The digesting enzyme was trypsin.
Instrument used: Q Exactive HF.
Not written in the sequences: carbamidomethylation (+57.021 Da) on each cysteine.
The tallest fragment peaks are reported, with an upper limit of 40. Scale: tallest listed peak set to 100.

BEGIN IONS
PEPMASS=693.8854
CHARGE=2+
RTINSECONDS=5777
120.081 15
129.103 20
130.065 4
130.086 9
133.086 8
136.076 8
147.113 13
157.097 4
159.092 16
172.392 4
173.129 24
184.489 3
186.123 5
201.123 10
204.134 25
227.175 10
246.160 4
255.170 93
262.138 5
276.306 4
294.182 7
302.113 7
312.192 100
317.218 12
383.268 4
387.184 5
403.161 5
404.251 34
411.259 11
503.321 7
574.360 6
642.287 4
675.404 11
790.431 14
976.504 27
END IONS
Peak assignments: y(1) at 147.113; y(2) at 204.134; y(3) at 317.218; y(4) at 404.251; y(5) at 503.321; y(6) at 574.360; y(7) at 675.404; y(8) at 790.431; y(9) at 976.504; b(2) at 255.170; b(3) at 312.192; b(4) at 411.259; y(1)-H2O at 129.103; y(1)-NH3 at 130.086; y(2)-H2O at 186.123; b(3)-H2O at 294.182; a(2) at 227.175; a(4) at 383.268; int(GV) at 157.097; int(SL-CO) at 173.129; int(SL) at 201.123; int(WD) at 302.113; int(DTAV) at 387.184; int(WDT) at 403.161; imm W at 159.092
Peptide: [Formyl]-ILGVWDTAVSLGK (probable, 85%); alternatively anything else (outside chance, 15%)
Modifications: formylation on the N-terminus
Monoisotopic mass: 1385.7555 Da
Observed mass: 1385.756 Da
Order not shown by the fragments: I1-L2